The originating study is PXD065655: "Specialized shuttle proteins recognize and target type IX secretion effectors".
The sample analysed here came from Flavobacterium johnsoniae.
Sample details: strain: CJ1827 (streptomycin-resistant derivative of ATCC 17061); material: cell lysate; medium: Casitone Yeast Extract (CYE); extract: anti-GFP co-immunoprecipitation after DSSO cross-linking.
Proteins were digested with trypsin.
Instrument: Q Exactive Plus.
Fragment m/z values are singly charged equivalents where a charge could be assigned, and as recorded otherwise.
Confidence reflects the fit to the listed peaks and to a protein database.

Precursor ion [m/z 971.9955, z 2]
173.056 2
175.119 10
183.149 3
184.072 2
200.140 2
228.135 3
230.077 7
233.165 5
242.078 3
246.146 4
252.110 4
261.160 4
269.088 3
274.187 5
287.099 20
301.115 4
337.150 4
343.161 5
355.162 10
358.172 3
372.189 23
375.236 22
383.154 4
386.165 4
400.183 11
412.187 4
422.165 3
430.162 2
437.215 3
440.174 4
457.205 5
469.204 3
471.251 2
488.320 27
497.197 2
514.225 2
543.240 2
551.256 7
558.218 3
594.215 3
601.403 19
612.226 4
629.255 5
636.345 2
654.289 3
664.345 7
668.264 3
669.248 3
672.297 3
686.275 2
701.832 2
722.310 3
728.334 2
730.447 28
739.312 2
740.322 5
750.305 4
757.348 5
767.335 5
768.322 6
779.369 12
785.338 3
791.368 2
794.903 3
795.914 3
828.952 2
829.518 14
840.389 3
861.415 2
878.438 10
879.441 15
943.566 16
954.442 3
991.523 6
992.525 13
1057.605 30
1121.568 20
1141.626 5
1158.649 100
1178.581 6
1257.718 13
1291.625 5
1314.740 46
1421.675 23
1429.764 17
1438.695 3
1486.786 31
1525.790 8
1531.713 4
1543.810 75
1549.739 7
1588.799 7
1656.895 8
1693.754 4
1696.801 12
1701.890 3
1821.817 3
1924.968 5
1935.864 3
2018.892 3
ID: GN(deam)NLGGDGVTNNVEILTVR (0.95)
Formula: C80H135N25O31
Mass error: +0.4 ppm
Cleavages seen: 17 of 18
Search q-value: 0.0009
Source protein: Subtilase family protein (SAMN05444388_101751, A0A1M5H8U8)
Residues: 303-321
Protein's organism: Flavobacterium johnsoniae
Neutral mass: 1941.976 Da
Residues whose order the peaks leave open: G1-N2
Explained peaks: [(173.056, "b2"), (175.119, "y1"), (200.140, "internal NL-28"), (228.135, "internal NL"), (230.077, "internal N(deam)N"), (269.088, "b3-18"), (274.187, "y2"), (287.099, "b3"), (343.161, "internal N(deam)NL"), (372.189, "a4"), (375.236, "y3"), (383.154, "b4-17"), (400.183, "b4"), (440.174, "b5-17"), (457.205, "b5"), (488.320, "y4"), (497.197, "b6-17"), (514.225, "b6"), (601.403, "y5"), (612.226, "b7-17"), (629.255, "b7"), (668.264, "b8-18"), (669.248, "b8-17"), (686.275, "b8"), (730.447, "y6"), (757.348, "a9"), (767.335, "b9-18"), (768.322, "b9-17"), (785.338, "b9"), (828.952, "y16(2+)"), (829.518, "y7"), (943.566, "y8"), (1057.605, "y9"), (1141.626, "y10-17"), (1158.649, "y10"), (1257.718, "y11"), (1314.740, "y12"), (1429.764, "y13"), (1486.786, "y14"), (1525.790, "y15-18"), (1543.810, "y15"), (1656.895, "y16")]